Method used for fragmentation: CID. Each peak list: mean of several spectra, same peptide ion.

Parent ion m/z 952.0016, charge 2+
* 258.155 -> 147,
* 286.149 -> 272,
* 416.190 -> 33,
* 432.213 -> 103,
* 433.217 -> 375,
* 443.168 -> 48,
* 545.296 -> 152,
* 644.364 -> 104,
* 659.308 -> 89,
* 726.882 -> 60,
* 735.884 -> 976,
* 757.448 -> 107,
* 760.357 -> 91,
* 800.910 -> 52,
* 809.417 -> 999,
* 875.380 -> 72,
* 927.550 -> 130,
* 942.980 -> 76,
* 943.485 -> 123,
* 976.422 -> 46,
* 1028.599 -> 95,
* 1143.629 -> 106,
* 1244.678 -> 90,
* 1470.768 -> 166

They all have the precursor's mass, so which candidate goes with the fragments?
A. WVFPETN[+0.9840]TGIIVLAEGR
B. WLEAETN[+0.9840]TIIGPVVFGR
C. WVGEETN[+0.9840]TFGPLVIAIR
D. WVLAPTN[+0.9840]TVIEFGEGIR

WVFPETN[+0.9840]TGIIVLAEGR (A).

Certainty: 99%
What each peak is: y15++ 809.417, y14++ 735.884, b3 433.217, b2 286.149, y14 1470.768, y5 545.296, a2 258.155, y9 927.550, prec-NH3++ 943.485, y7 757.448, y11 1143.629, y6 644.364, y4 432.213, y10 1028.599, b6 760.357, y12 1244.678, b5 659.308, prec-H2O++ 942.980, b7 875.380, y14-H2O++ 726.882, y15-NH3++ 800.910, internal-PETN[+0.9840] 443.168, b8 976.422